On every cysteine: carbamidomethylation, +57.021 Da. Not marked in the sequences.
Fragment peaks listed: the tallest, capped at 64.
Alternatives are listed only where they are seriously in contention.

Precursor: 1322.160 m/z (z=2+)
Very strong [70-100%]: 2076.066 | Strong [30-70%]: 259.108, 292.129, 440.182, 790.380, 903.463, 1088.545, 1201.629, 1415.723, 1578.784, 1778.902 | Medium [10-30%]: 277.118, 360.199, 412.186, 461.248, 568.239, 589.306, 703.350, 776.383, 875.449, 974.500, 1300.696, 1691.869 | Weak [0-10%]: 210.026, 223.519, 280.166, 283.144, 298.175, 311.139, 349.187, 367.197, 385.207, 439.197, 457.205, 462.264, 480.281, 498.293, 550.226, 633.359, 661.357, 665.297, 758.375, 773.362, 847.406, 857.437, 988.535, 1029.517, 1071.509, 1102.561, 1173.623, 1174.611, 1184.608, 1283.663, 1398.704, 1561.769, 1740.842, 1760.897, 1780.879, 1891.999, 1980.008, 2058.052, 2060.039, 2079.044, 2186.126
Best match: (+42.01)-SFYQPSLSLYDVLNALSNQTGQR (very high)
Formula: C117H179N31O39; Explained intensity: 87%; Bond coverage: 19 of 22; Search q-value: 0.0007; Protein match: Heat shock protein 42 (HSP42, Q12329); Position in protein: 2-24
Identified fragments:
- y19, 2076.066
- y7, 790.380
- y10, 1088.545
- y14, 1578.784
- y16, 1778.902
- y11, 1201.629
- b3, 440.182
- y13, 1415.723
- b2-H2O, 259.108
- y8, 903.463
- internal YQ, 292.129
- y12, 1300.696
- y9, 974.500
- b2, 277.118
- y15, 1691.869
- y6, 703.350
- b4, 568.239
- a3, 412.186
- y5, 589.306
- y4, 461.248
- y3, 360.199
- internal FYQ, 439.197
- b7-H2O, 847.406
- internal PSLSLY, 661.357
- y19-H2O, 2058.052
- internal PSLS, 385.207
- y20-H2O, 2186.126
- internal FY-CO, 283.144
- y14-NH3, 1561.769
- internal FY, 311.139
- b15, 1740.842
- y13-NH3, 1398.704
- internal PSL-H2O, 280.166
- b4-H2O, 550.226
- y10-NH3, 1071.509
- y11-NH3, 1184.608
- internal PSL, 298.175
- y17, 1891.999
- y16-H2O, 1760.897
- y20++, 1102.561
- y12-NH3, 1283.663
- b5, 665.297
- internal PSLSL, 498.293

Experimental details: Species listed for the study: Chlamydomonas reinhardtii and Saccharomyces cerevisiae. The study asks how the ER membrane protein Ema19 affects the fate of mitochondrial precursor proteins that fail to be imported in yeast. Sample conditions: material: cell lysate; medium: full medium with 2% glucose; extract: GFP-Trap co-immunoprecipitation, on-bead tryptic digest. Enzymatic digestion was performed using trypsin. What were the spectra measured on? Q Exactive HF. Multiply charged fragments may be listed at their singly charged m/z, since the data were charge-deconvoluted.